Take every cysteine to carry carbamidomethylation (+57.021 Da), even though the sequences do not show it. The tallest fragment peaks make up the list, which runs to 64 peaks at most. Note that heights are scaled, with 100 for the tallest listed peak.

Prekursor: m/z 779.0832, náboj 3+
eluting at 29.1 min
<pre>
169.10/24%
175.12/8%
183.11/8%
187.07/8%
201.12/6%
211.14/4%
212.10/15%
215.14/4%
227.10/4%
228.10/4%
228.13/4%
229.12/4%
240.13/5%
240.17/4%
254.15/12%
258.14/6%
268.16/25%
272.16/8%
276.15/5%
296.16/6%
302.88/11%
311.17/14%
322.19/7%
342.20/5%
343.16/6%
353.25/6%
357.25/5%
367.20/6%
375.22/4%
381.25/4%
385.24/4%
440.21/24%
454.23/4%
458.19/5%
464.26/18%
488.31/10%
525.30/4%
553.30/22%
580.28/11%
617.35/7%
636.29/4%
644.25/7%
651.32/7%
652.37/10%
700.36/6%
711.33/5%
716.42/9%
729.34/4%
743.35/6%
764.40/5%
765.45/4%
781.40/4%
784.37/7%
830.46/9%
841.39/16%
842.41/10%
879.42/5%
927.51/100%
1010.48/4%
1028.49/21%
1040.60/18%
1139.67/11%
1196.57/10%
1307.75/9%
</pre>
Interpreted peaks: y2 = 276.15; y3 = 375.22; y4 = 488.31; y5 = 617.35; y6 = 716.42; y7 = 830.46; y8 = 927.51; y8^2+ = 464.26; y9 = 1040.60; y10 = 1139.67; y12 = 1307.75; b2 = 201.12; b3 = 272.16; b4 = 385.24; b8 = 743.35; b11 = 1028.49; b13 = 1196.57; y2-18 = 258.14; b2-18 = 183.11; b3-18 = 254.15; b11-18 = 1010.48; a4 = 357.25; internal PA = 169.10; internal DA = 187.07; internal IP = 211.14; internal PN = 212.10; internal EP = 227.10; internal AGV = 228.13; internal IN[+0.9840] = 229.12; internal PAV = 268.16; internal PNV = 311.17; internal VEI = 342.20; internal NVE = 343.16; internal PAVI = 381.25; internal PNVE = 440.21; internal PNVEI = 553.30; internal PNVEIV = 652.37
Peptide matches:
  ISAIN[+0.9840]DAGVGEPAVIPNVEIVEK (prob. 95%)
PTMs: deamidation on N5; Molecular formula: C103H171N25O36; Intensity explained: 73%; Cleavages seen: 14 of 22; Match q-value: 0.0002; Precursor neutral mass: 2334.228 Da

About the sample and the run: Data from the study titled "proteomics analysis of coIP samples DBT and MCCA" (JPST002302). In terms of species, the sample is from Mus musculus. Conditions of this sample: genotype: wild type; treatment: anti-MCCA antibody pull-down. The protease here was trypsin. Peptides were fragmented with HCD and the spectra were recorded on Q Exactive.